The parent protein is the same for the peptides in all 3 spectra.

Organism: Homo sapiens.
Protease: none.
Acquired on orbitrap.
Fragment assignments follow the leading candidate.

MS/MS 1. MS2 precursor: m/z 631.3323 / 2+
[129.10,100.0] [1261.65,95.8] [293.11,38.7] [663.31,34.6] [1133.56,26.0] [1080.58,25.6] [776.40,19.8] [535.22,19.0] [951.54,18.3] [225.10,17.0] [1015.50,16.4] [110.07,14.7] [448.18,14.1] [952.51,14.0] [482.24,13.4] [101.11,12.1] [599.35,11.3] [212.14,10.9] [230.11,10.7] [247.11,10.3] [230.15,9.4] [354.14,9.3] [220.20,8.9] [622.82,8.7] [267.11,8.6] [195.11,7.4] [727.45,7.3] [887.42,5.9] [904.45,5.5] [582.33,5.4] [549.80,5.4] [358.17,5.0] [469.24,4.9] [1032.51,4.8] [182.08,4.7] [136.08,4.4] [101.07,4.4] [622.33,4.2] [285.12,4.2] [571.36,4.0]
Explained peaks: 101.07: Imm-Q, 101.11: a1, 110.07: Imm-H, 136.08: Imm-Y, 182.08: y1, 212.14: b2-18, 225.10: int SH, 230.11: int TQ, 230.15: b2, 267.11: int HE, 293.11: y2-18, 354.14: int SHE, 358.17: int TQQ, 448.18: y3, 469.24: b4-17, 482.24: int KSHE, 535.22: y4, 571.36: a5, 582.33: b5-17, 599.35: b5, 622.33: parent-18^2, 622.82: parent-17^2, 663.31: y5, 727.45: b6, 776.40: y6, 887.42: y7-17, 904.45: y7, 951.54: b8, 1015.50: y8-17, 1032.51: y8, 1080.58: b9, 1133.56: y9, 1261.65: parent
Proposed peptides:
1. KTQQIKSHEY 99%

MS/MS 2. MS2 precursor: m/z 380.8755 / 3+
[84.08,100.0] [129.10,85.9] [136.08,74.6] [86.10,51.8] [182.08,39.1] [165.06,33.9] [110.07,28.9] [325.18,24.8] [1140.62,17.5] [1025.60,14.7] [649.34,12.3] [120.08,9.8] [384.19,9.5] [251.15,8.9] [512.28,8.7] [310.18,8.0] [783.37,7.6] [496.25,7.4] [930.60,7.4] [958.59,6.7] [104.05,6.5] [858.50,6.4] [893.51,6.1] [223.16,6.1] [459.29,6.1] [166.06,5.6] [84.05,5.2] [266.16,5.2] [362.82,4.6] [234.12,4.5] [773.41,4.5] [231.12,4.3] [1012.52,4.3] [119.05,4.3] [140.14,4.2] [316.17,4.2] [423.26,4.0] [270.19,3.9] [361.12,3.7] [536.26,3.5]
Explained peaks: 84.08: Imm-K-17, 86.10: Imm-L/I, 104.05: Imm-M, 136.08: Imm-Y, 182.08: y1, 310.18: y2, 361.12: int MDN, 423.26: y3, 783.37: y6, 1012.52: y8
Proposed peptides:
1. KTKMDNLKY 99%

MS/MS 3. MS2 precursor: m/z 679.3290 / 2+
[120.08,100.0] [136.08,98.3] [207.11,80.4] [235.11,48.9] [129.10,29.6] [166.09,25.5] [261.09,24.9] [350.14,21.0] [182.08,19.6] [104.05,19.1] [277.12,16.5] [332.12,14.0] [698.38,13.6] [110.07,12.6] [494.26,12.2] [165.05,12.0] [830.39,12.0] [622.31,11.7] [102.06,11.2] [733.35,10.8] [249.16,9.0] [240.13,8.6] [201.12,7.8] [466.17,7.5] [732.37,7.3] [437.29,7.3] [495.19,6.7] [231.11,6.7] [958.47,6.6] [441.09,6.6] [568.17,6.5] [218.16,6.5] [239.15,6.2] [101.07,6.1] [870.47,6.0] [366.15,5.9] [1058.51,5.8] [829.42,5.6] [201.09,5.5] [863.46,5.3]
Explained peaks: 101.07: Imm-Q, 102.06: Imm-E, 104.05: Imm-M, 120.08: Imm-F, 136.08: Imm-Y, 166.09: y1, 201.09: int AE, 207.11: a2, 235.11: b2, 261.09: int ME, 277.12: y2-18, 366.15: b3, 494.26: y4, 495.19: b4, 622.31: y5, 732.37: y6-18, 733.35: y6-17, 863.46: y7
Proposed peptides:
1. AYMELQQKAEF 99%

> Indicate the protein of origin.
Centromere protein F (CENPF, P49454).